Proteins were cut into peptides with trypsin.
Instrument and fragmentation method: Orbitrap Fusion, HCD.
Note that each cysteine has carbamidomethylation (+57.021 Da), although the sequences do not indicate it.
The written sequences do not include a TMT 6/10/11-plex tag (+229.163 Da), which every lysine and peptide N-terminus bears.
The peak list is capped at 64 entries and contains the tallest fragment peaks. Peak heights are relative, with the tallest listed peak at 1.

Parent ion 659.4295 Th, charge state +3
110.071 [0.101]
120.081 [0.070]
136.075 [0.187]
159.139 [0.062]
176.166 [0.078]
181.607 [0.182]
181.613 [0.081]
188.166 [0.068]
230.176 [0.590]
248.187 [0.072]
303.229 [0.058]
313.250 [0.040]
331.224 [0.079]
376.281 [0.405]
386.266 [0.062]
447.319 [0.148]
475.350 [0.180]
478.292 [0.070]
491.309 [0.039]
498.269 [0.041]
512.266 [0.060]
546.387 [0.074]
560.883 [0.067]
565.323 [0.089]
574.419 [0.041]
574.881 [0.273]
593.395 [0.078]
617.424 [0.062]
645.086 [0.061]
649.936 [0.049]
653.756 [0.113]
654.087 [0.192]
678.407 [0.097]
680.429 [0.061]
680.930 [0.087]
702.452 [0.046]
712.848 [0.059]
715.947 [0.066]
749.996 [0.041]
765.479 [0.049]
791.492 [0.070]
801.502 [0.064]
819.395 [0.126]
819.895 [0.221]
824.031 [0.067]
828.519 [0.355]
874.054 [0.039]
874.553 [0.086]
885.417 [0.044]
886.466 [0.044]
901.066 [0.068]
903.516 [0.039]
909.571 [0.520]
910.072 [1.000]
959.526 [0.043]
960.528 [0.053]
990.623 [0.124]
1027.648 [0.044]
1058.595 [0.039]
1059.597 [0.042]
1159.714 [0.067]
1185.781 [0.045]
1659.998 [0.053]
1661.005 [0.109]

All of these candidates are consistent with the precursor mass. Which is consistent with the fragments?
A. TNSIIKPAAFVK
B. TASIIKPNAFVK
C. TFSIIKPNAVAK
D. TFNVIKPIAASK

C
Ion types: b and y; matched: 3 for A, 3 for B, 18 for C and 4 for D.

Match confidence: 99%
Peak labels: 120.081: immonium F, 303.229: a1, 331.224: b1, 376.281: y1, 447.319: y2, 478.292: b2, 546.387: y3, 565.323: b3, 574.881: b6(2+), 593.395: y7(2+), 617.424: y4, 649.936: y8(2+), 653.756: p-NH3(3+), 654.087: p-NH3(3+) iso1, 678.407: b4, 680.429: b8(2+), 680.930: b8(2+) iso1, 715.947: b9(2+), 749.996: y10(2+), 765.479: b10(2+), 791.492: b5, 828.519: y6, 1185.781: y7